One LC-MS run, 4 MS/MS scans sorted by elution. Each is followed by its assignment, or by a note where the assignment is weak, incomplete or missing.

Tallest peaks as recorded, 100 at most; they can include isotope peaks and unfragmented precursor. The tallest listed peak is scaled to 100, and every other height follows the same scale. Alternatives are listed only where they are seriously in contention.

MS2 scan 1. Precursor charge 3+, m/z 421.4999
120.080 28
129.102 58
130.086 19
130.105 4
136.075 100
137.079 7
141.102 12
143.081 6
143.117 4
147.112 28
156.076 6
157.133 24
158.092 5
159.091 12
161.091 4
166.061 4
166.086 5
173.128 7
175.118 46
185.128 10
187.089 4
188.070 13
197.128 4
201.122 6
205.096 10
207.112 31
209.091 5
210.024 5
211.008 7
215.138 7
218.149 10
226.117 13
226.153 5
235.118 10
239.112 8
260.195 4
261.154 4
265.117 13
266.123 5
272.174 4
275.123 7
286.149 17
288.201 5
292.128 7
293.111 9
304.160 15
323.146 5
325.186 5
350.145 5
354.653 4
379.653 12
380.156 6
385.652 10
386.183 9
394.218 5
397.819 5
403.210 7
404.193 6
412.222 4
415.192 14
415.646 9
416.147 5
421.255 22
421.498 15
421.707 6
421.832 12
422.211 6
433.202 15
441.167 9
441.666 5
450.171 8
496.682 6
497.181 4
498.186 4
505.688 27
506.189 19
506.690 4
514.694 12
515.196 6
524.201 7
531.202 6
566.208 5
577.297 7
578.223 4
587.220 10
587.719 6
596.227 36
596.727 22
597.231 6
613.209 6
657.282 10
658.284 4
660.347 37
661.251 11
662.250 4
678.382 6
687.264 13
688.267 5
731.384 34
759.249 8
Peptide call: AYEEIADEER with a potassium ion in place of a proton (+37.956 Da); the site is not settled
Reliability: 90%
Neutral mass: 1261.478 Da
Annotation:
- 136.08: imm. Y
- 137.08: imm. Y M+1
- 158.09: y1-NH3
- 175.12: y1
- 207.11: a2
- 286.15: y2-H2O
- 304.16: y2
- 385.65: y6^2
- 397.82: y9^3
- 415.19: y3-H2O
- 421.50: precursor^3
- 421.83: precursor^3 M+1
- 433.20: y3
- 441.17: y7-H2O^2
- 441.67: y7-H2O^2 M+1
- 450.17: y7^2
- 505.69: y8-H2O^2
- 506.19: y8-H2O^2 M+1
- 506.69: y8-H2O^2 M+2
- 514.69: y8^2
- 515.20: y8^2 M+1
- 587.22: y9-H2O^2
- 587.72: y9-H2O^2 M+1
- 596.23: y9^2
- 596.73: y9^2 M+1
- 597.23: y9^2 M+2

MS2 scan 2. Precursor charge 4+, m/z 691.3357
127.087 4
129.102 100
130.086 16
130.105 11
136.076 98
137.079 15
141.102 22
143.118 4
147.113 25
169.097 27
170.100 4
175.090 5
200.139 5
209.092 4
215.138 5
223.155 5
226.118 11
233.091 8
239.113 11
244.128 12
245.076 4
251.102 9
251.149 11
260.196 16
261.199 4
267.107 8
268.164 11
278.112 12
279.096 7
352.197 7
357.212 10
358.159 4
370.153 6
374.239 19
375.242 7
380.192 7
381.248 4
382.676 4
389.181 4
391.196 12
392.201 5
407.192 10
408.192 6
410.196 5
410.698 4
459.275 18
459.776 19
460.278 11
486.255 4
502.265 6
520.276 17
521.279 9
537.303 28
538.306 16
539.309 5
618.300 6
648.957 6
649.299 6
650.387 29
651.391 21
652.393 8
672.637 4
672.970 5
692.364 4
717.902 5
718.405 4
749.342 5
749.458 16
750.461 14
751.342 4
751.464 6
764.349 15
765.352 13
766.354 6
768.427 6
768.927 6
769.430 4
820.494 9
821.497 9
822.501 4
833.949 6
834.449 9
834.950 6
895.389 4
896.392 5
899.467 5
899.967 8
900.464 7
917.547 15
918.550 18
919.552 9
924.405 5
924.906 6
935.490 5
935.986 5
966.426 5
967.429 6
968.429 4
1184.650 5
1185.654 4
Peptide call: unidentified
Neutral mass: 2761.314 Da

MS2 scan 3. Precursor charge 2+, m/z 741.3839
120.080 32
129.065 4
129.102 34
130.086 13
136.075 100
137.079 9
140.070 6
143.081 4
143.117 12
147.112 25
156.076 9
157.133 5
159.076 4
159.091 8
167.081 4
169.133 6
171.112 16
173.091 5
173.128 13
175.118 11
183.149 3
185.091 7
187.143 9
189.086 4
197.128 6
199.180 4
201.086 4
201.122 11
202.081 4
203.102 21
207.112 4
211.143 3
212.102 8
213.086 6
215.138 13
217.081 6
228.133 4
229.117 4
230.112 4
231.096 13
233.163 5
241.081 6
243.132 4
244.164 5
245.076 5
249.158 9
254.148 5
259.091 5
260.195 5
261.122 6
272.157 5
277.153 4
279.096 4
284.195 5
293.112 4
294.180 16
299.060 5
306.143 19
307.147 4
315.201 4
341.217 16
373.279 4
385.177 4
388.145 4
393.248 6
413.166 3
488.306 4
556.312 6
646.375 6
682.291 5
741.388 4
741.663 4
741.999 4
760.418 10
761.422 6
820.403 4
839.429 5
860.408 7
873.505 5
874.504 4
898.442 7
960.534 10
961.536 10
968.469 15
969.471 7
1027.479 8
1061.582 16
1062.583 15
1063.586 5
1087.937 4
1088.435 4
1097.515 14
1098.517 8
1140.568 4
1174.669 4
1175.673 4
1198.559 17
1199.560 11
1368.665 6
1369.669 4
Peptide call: LGLTEED[-18.0106]SVYVFK
Reliability: 60%
Next best: LGLTEEDS[-18.0106]VYVFK (prob. 25%); anything else (prob. 15%)
The fragments leave the site open.
Neutral mass: 1480.753 Da
Annotation (best match):
- 120.08: imm. F
- 129.10: y1-H2O
- 130.09: y1-NH3
- 136.08: imm. Y
- 137.08: imm. Y M+1
- 143.12: a2
- 147.11: y1
- 171.11: b2
- 254.15: GLT-H2O internal
- 272.16: GLT internal
- 277.15: y2-NH3
- 284.20: b3
- 294.18: y2
- 393.25: y3
- 413.17: ED[-18.0106]SV internal
- 556.31: y4
- 839.43: y7
- 968.47: y8
- 969.47: y8 M+1
- 1097.52: y9
- 1098.52: y9 M+1
- 1198.56: y10
- 1199.56: y10 M+1
- 1368.67: y12
- 1369.67: y12 M+1

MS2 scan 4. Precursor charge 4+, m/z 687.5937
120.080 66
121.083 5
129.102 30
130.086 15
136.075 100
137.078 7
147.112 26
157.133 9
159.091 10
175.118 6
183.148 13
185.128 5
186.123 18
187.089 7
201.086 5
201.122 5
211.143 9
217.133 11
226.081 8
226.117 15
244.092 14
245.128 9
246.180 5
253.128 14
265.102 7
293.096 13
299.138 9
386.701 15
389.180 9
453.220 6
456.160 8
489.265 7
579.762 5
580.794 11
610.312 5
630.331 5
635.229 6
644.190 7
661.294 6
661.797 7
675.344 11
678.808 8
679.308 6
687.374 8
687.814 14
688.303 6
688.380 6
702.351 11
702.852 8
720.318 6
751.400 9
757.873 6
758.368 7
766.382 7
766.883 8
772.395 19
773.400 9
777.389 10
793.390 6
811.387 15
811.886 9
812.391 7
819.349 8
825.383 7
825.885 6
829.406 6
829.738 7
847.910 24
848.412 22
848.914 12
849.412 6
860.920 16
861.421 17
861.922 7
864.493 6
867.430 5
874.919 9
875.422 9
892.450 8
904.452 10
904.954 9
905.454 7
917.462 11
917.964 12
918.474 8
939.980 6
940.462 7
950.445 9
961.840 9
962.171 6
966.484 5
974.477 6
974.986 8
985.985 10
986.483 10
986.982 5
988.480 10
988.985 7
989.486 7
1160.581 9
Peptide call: unknown
Neutral mass: 2746.346 Da

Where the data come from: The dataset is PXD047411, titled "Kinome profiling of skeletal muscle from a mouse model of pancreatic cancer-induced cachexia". The biological material was derived from Mus musculus. The study examines how pancreatic cancer-induced cachexia changes the active kinome of skeletal muscle. Mice received orthotopic pancreatic cancer cells or a sham surgery. Quadriceps muscle was collected when tumour-bearing mice showed cachexia and was profiled by kinase inhibitor bead enrichment and LC-MS/MS. Experimental condition: strain: C57BL/6J; material: quadriceps muscle; extract: multiplexed kinase inhibitor bead enrichment. Proteolysis: trypsin. Acquisition details: instrument Q Exactive HF, fragmentation HCD.